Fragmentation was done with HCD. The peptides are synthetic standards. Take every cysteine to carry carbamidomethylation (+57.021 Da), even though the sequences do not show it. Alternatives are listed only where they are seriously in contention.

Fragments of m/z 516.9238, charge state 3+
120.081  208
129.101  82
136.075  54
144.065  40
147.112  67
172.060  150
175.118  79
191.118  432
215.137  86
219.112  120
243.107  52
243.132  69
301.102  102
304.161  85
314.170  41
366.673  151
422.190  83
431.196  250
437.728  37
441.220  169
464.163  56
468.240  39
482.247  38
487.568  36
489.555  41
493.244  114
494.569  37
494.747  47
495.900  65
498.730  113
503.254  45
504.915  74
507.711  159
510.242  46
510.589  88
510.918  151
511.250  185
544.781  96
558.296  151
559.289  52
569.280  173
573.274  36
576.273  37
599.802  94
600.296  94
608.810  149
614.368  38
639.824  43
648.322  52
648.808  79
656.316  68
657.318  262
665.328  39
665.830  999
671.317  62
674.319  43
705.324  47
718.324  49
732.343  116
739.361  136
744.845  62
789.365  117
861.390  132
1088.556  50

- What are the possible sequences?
  AFNQCSNLTTHKK - almost certain, 99%

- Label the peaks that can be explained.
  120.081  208 Imm-F
129.101  82 y1-H2O
136.075  54 ?
144.065  40 ?
147.112  67 y1
172.060  150 ?
175.118  79 ?
191.118  432 a2
215.137  86 int(LT)
219.112  120 b2
243.107  52 ?
243.132  69 ?
301.102  102 ?
304.161  85 ?
314.170  41 ?
366.673  151 ?
422.190  83 ?
431.196  250 ?
437.728  37 ?
441.220  169 ?
464.163  56 ?
468.240  39 ?
482.247  38 ?
487.568  36 ?
489.555  41 ?
493.244  114 y12+++
494.569  37 ?
494.747  47 ?
495.900  65 ?
498.730  113 ?
503.254  45 ?
504.915  74 ?
507.711  159 ?
510.242  46 ?
510.589  88 ?
510.918  151 parent-H2O+++
511.250  185 parent-NH3+++
544.781  96 y9++
558.296  151 ?
559.289  52 ?
569.280  173 ?
573.274  36 ?
576.273  37 ?
599.802  94 y10-H2O++
600.296  94 y10-NH3++
608.810  149 y10++
614.368  38 y5
639.824  43 ?
648.322  52 ?
648.808  79 ?
656.316  68 ?
657.318  262 y11-NH3++
665.328  39 ?
665.830  999 y11++
671.317  62 ?
674.319  43 ?
705.324  47 ?
718.324  49 ?
732.343  116 ?
739.361  136 y12++
744.845  62 ?
789.365  117 ?
861.390  132 ?
1088.556  50 y9